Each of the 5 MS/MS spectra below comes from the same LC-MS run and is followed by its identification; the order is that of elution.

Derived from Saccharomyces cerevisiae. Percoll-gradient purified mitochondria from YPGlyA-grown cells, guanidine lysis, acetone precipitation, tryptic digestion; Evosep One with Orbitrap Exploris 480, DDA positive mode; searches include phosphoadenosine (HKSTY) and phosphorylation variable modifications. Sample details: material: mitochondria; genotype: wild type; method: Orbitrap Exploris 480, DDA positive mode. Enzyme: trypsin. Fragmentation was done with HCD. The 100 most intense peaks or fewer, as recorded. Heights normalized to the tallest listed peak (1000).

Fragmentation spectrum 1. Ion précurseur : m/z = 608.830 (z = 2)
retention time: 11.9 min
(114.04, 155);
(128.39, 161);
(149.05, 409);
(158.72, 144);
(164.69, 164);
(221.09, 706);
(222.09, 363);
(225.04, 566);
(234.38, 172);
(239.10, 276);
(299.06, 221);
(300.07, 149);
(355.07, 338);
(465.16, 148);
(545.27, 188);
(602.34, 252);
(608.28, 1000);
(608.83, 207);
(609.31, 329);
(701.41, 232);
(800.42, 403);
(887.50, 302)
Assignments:
602.34 → y5
701.41 → y6
887.50 → y7
Best candidate: VTEWVANNRK
Probability: 0.90
Bonds covered: 3 of 9
Organism: Saccharomyces cerevisiae

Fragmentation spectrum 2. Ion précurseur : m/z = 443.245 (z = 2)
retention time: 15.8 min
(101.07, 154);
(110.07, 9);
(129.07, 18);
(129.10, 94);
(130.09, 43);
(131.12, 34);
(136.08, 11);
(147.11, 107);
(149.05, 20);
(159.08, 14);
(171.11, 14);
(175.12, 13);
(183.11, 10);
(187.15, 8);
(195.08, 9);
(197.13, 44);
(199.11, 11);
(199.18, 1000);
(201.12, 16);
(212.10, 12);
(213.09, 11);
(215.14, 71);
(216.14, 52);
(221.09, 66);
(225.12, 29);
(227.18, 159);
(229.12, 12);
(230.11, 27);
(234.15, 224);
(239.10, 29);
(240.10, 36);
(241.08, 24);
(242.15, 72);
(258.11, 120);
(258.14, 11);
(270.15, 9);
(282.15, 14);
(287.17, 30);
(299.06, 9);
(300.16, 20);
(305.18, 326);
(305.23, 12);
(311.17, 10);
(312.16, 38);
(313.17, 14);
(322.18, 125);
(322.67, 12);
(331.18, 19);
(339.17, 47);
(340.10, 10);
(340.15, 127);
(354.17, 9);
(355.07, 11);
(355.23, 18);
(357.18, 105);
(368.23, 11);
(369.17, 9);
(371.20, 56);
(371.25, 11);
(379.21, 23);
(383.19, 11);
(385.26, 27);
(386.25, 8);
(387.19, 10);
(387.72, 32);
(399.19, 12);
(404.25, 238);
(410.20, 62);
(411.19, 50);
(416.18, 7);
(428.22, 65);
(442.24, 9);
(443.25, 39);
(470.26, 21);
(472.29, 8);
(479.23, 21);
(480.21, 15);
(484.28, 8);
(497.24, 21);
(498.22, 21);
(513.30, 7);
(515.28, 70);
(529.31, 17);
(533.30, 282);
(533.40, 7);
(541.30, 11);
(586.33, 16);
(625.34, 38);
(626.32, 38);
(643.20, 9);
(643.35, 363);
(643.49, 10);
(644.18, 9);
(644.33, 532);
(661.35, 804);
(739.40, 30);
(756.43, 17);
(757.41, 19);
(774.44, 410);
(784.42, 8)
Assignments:
175.12 → y1
215.14 → a2
225.12 → b2-H2O
282.15 → b3-H2O
300.16 → b3
313.17 → y7-H2O 2+
322.18 → y7 2+
339.17 → b4-H2O
357.18 → b4
368.23 → y3-NH3
385.26 → y3
443.25 → parent 2+
472.29 → y4
529.31 → y5
586.33 → y6
625.34 → y7-H2O
626.32 → y7-NH3
643.35 → y7
739.40 → y8-NH3
756.43 → y8
Best candidate: EIGGGSPIR
Probability: 0.90
Bonds covered: 7 of 8
Organism: Saccharomyces cerevisiae

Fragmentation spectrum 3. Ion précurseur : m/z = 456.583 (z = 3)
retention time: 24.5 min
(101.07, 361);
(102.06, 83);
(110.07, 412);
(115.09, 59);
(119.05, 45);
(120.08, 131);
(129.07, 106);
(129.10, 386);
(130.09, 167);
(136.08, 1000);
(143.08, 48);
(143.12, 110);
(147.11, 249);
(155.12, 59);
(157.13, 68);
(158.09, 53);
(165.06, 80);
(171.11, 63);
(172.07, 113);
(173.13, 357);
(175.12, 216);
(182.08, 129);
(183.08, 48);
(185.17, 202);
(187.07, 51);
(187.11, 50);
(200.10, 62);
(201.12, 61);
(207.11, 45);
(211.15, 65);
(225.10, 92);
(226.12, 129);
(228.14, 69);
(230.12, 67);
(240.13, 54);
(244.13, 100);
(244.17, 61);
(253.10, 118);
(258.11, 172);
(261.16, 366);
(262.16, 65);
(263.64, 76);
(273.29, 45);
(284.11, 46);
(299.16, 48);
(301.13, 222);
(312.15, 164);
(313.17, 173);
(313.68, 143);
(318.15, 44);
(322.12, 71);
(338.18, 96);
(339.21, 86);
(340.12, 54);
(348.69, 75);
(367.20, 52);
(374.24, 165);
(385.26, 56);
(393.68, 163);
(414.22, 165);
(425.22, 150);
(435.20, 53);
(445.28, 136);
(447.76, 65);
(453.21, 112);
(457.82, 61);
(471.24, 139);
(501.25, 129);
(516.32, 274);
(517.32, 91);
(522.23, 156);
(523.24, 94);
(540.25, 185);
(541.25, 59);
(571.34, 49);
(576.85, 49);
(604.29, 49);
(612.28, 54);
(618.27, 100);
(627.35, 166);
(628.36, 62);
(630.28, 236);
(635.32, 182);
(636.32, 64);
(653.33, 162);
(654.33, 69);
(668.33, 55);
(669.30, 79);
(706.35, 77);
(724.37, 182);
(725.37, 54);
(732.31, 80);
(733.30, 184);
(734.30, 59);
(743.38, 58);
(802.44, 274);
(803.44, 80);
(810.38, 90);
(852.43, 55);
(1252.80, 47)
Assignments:
101.07 → Imm-Q
110.07 → Imm-H
129.10 → y1-H2O
130.09 → y1-NH3
147.11 → y1
173.13 → a2
201.12 → b2
244.13 → y2-NH3
261.16 → y2
262.16 → y2 M+1
322.12 → internal-DHS-H2O
338.18 → internal-HSI
340.12 → internal-DHS
374.24 → y3
425.22 → a4
435.20 → b4-H2O
445.28 → y4
453.21 → b4
516.32 → y5
517.32 → y5 M+1
522.23 → b5-H2O
523.24 → b5-H2O M+1
540.25 → b5
541.25 → b5 M+1
627.35 → y6-NH3
628.36 → y6-NH3 M+1
635.32 → b6-H2O
636.32 → b6-H2O M+1
653.33 → b6
706.35 → b7-H2O
724.37 → b7
725.37 → b7 M+1
852.43 → b8
Best candidate: SLDHSIAQAAINK
Probability: 0.99
Bonds covered: 10 of 12
Organism: Saccharomyces cerevisiae

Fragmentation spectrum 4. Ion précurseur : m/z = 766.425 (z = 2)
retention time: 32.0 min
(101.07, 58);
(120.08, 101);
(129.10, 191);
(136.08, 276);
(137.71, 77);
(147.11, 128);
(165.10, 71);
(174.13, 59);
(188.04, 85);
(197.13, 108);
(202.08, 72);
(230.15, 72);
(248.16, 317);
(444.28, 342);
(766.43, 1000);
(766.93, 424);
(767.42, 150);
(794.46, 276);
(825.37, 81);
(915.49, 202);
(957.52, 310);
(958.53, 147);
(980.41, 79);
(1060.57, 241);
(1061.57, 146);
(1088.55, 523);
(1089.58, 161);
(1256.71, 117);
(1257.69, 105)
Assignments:
129.10 → y1-H2O
136.08 → Imm-Y
147.11 → y1
197.13 → internal-PV
230.15 → y2-H2O
248.16 → y2
444.28 → y4
794.46 → b8
957.52 → b9
958.53 → b9 M+1
1088.55 → b10
1089.58 → y10-NH3
Best candidate: RPATASPLYMPVTK
Probability: 0.90
Bonds covered: 5 of 13
Organism: Saccharomyces cerevisiae

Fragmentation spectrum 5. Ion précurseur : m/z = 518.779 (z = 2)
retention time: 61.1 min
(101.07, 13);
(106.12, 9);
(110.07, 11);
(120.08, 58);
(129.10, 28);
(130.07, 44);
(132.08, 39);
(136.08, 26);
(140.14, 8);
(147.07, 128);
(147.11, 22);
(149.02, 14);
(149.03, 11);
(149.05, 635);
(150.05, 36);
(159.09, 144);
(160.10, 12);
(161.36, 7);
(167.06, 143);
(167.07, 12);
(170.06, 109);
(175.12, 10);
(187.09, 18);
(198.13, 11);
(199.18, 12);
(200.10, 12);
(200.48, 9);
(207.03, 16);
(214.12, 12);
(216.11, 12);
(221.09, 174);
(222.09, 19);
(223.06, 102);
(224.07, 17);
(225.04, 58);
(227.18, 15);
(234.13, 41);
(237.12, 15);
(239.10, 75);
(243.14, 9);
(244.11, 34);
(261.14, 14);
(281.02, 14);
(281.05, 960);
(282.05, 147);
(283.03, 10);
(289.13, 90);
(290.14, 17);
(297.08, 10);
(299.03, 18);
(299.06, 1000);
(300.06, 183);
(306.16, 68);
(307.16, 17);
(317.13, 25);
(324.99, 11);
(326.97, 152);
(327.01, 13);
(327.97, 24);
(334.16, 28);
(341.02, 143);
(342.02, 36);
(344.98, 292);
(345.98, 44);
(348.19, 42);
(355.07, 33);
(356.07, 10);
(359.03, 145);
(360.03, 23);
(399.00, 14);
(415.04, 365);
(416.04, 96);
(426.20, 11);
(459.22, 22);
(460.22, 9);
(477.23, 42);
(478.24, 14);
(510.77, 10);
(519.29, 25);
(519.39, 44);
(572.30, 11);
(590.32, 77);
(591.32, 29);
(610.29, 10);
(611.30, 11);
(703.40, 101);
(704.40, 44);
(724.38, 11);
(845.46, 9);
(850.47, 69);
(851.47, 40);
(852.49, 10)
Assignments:
120.08 → Imm-F
129.10 → y1-H2O
147.11 → y1
159.09 → Imm-W
160.10 → Imm-W M+1
306.16 → a2
307.16 → a2 M+1
334.16 → b2
348.19 → y3
459.22 → y4-H2O
477.23 → y4
478.24 → y4 M+1
572.30 → y5-H2O
590.32 → y5
591.32 → y5 M+1
703.40 → y6
850.47 → y7
851.47 → y7 M+1
Best candidate: WFLLENSK
Probability: 0.90
Bonds covered: 6 of 7
Organism: Saccharomyces cerevisiae